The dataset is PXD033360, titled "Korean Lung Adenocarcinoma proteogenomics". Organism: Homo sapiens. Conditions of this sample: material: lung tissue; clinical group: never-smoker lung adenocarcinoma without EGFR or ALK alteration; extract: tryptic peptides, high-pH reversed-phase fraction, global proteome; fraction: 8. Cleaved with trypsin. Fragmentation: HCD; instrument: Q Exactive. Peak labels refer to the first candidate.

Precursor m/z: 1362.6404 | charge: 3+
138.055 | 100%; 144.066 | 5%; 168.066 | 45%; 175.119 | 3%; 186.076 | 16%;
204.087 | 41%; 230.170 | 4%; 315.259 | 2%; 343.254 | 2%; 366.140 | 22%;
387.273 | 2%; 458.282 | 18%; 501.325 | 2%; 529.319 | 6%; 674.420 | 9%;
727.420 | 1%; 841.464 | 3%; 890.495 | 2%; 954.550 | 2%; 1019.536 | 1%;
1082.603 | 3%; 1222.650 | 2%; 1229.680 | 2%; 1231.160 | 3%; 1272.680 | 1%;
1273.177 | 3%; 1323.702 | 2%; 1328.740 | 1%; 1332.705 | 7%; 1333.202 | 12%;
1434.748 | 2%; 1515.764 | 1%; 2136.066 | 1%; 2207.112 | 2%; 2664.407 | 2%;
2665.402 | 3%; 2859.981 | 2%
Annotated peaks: 175.119 -> y1+ +R | 387.273 -> y3+ +LV | 674.420 -> y6+ +STV | 890.495 -> y8+ +TD | 1019.536 -> y9+ +E | 343.254 -> b1+ +(tmt)-L | 458.282 -> b2+ +D | 529.319 -> b3+ +A | 727.420 -> b5+ +PT | 841.464 -> b6+ +N | 954.550 -> b7+ +L | 1082.603 -> b8+ +Q | 1229.680 -> b9+ +F | 1328.740 -> b10+ +V | 315.259 -> a1+ | 501.325 -> a3+ | 138.055 -> ox HexNAc fragment | 144.066 -> ox HexNAc fragment | 168.066 -> ox HexNAc-2H2O | 186.076 -> ox HexNAc-H2O | 204.087 -> ox HexNAc | 366.140 -> ox HexHexNAc | 1231.160 -> Y0++ | 1332.705 -> Y1++ | 2664.407 -> Y1+ | 230.170 -> tag ion | 1333.202 -> Y1++ isotope | 2665.402 -> Y1+ isotope
First choice: (tmt)-LDAPTNLQFVN(HexNAc4Hex5)ETDSTVLVR selected as M+2, 90%
Modifications: a TMT 6/10/11-plex tag on the N-terminus and an N-glycan of composition HexNAc4Hex5 on N11; Intensity explained: 95%; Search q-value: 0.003; From protein: Fibronectin (FN1, P02751); Location: 997-1016; Organism: Homo sapiens; Observed mass: 4084.899 Da (M+2 peak); Order not fixed by the main ion series: P4-T5, T13-D14, S15-V17, L18-V19